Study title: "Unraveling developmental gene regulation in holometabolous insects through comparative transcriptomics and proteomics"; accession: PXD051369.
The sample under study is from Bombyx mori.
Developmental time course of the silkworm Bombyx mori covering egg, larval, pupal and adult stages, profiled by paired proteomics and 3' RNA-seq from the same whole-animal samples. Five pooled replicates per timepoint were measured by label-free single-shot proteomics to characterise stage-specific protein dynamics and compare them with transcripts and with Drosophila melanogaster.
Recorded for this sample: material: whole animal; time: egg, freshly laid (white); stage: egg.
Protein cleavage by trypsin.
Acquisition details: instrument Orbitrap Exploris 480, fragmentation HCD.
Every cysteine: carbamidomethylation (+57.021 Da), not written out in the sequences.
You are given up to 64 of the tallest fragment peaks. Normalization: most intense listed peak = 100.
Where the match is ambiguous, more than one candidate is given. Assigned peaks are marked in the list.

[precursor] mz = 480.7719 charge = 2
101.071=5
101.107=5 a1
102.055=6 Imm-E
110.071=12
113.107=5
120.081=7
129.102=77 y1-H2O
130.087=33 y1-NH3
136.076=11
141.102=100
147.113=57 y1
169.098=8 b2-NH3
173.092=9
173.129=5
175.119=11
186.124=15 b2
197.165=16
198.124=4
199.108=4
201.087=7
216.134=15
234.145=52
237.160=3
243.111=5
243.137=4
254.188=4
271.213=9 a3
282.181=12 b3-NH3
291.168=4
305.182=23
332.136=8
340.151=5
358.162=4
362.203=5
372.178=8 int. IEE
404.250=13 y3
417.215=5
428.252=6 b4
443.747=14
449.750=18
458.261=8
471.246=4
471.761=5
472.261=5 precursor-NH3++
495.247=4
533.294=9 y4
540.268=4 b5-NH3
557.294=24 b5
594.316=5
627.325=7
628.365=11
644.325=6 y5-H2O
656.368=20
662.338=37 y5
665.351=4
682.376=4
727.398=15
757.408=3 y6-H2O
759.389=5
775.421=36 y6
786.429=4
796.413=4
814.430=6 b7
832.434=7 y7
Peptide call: KGIEEEKK (prob. 70%); else none of these (prob. 30%)